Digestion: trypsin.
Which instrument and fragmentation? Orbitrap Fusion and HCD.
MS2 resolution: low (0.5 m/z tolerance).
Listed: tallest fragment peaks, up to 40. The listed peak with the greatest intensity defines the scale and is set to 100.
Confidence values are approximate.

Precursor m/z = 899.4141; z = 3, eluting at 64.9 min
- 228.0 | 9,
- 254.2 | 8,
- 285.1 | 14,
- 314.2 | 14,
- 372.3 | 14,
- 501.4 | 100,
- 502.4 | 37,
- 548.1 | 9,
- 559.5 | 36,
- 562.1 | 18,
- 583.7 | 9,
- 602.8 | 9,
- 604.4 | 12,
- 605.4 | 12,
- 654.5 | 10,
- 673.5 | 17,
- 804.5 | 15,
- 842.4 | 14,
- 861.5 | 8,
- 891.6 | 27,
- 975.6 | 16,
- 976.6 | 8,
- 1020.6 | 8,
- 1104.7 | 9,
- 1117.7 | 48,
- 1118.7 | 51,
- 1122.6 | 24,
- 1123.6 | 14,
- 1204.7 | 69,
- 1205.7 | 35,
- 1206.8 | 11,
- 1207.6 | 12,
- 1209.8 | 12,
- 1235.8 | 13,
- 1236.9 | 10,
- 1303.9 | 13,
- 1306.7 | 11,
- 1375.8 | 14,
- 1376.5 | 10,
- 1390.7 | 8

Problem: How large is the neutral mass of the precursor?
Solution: The calculation (m/z − 1.00728) × 3 returns 2695.220 Da.

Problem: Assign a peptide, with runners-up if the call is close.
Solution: FHSPEYVDFLASVSPESMGDPSAAR, very strong, 99%

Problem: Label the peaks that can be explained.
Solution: y5 at 501.4 | y7 +GD at 673.5 | y8 +M at 804.5 | y9 +S at 891.6 | y10 +E at 1020.6 | y11 +P at 1117.7 | y11^2+ at 559.5 | y12 +S at 1204.7 | y12^2+ at 602.8 | y14 +SV at 1390.7 | y17^2+ +FLA at 861.5 | b3 +FHS at 372.3 | b8 at 975.6 | b9 +F at 1122.6 | b9^2+ at 562.1 | b10 +L at 1235.8 | b11 +A at 1306.7 | b7-H2O at 842.4 | y5 M+1 at 502.4 | b8 M+1 at 976.6 | b9 M+1 at 1123.6 | y12 M+1 at 1205.7 | b10 M+1 at 1236.9